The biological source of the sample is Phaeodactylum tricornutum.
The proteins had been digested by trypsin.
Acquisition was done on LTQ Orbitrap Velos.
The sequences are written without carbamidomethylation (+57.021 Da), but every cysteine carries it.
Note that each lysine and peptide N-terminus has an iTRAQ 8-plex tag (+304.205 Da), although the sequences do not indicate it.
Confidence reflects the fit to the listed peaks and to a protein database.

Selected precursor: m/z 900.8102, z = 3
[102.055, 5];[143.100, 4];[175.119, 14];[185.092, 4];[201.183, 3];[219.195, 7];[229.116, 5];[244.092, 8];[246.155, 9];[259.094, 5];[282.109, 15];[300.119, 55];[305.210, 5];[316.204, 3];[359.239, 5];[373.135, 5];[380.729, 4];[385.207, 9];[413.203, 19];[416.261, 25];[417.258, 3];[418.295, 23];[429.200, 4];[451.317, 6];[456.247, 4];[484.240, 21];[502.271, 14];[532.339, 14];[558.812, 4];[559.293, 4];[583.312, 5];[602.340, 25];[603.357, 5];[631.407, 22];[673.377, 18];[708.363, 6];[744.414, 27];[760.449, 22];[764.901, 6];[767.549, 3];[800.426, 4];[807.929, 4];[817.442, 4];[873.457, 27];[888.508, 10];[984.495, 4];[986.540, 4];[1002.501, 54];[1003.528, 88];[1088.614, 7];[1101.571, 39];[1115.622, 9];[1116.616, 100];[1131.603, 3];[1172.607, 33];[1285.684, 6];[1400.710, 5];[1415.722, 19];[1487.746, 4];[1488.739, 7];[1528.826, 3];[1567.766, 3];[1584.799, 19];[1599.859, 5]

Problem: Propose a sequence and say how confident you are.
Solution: INVEQDLPSDLAVQ(deam)EAAWGLAR (99%)

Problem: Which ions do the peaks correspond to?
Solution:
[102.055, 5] Imm-E;[143.100, 4] unassigned;[175.119, 14] y1;[185.092, 4] PS internal;[201.183, 3] unassigned;[219.195, 7] unassigned;[229.116, 5] VE internal;[244.092, 8] QD internal;[246.155, 9] y2;[259.094, 5] Q(deam)E internal;[282.109, 15] PSD-18 internal;[300.119, 55] PSD internal;[305.210, 5] cleaved tag;[316.204, 3] unassigned;[359.239, 5] y3;[373.135, 5] EQD internal;[380.729, 4] unassigned;[385.207, 9] unassigned;[413.203, 19] DLPS internal;[416.261, 25] y4;[417.258, 3] unassigned;[418.295, 23] b1;[429.200, 4] AVQ(deam)E internal;[451.317, 6] unassigned;[456.247, 4] unassigned;[484.240, 21] PSDLA internal;[502.271, 14] unassigned;[532.339, 14] b2;[558.812, 4] unassigned;[559.293, 4] unassigned;[583.312, 5] PSDLAV internal;[602.340, 25] y5;[603.357, 5] unassigned;[631.407, 22] b3;[673.377, 18] y6;[708.363, 6] unassigned;[744.414, 27] y7;[760.449, 22] b4;[764.901, 6] unassigned;[767.549, 3] unassigned;[800.426, 4] unassigned;[807.929, 4] unassigned;[817.442, 4] unassigned;[873.457, 27] y8;[888.508, 10] b5;[984.495, 4] y9-18;[986.540, 4] unassigned;[1002.501, 54] y9;[1003.528, 88] b6;[1088.614, 7] unassigned;[1101.571, 39] y10;[1115.622, 9] unassigned;[1116.616, 100] b7;[1131.603, 3] unassigned;[1172.607, 33] y11;[1285.684, 6] y12;[1400.710, 5] y13;[1415.722, 19] b10;[1487.746, 4] y14;[1488.739, 7] y14 M+1;[1528.826, 3] b11;[1567.766, 3] y15-17;[1584.799, 19] y15;[1599.859, 5] b12

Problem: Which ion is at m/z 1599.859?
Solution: The peak at m/z 1599.859 is b12: the first 12 residues (INVEQDLPSDLA), charge 1+.

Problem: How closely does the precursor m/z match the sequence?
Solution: The computed m/z is 900.8097; the error is therefore +0.5 ppm.